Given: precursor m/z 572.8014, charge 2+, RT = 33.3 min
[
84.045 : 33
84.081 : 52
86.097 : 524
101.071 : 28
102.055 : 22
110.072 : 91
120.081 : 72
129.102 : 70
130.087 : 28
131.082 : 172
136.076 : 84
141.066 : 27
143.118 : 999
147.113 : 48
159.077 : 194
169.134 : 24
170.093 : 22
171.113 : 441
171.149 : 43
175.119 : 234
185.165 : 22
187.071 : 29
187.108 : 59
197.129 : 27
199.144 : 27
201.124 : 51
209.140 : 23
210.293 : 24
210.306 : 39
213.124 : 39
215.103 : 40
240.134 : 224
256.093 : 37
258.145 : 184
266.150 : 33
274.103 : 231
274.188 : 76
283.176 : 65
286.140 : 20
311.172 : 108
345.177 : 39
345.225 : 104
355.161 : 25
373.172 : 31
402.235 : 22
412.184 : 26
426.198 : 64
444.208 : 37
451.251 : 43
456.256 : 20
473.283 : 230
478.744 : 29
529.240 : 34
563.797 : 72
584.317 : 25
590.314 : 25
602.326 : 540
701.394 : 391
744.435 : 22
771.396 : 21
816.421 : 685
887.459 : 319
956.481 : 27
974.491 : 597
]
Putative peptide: GLSADVEQAVR (confident)
Modified residues: none
Formula: C47H81N15O18
Monoisotopic mass: 1143.5884 Da
Matched intensity: 86%
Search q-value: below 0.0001
Source protein: Glutamyl-tRNA(Gln) amidotransferase subunit A (gatA, Q0KFF8)
Species: Cupriavidus necator
Residues whose order the peaks leave open: G1-L2
Annotation: 84.045 (imm E-18), 86.097 (imm L/I), 101.071 (imm Q), 102.055 (imm E), 131.082 (SA-28 internal), 141.066 (SA-18 internal), 143.118 (a2), 159.077 (SA internal), 171.113 (b2), 175.119 (y1), 187.071 (AD internal), 187.108 (DV-28 internal), 201.124 (LS internal), 215.103 (DV internal), 240.134 (b3-18), 256.093 (SAD-18 internal), 258.145 (b3), 274.103 (SAD internal), 274.188 (y2), 286.140 (ADV internal), 311.172 (b4-18), 345.225 (y3), 373.172 (SADV internal), 426.198 (b5-18), 444.208 (b5), 456.256 (y4-17), 473.283 (y4), 478.744 (y9-18^2+), 563.797 (p-18^2+), 584.317 (y5-18), 602.326 (y5), 701.394 (y6), 816.421 (y7), 887.459 (y8), 956.481 (y9-18), 974.491 (y9)

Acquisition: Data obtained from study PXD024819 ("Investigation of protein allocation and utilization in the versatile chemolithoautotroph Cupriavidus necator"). The sample material stems from Cupriavidus necator H16. Proteins were digested with trypsin. Precursors were fragmented using HCD; instrument: Q Exactive HF.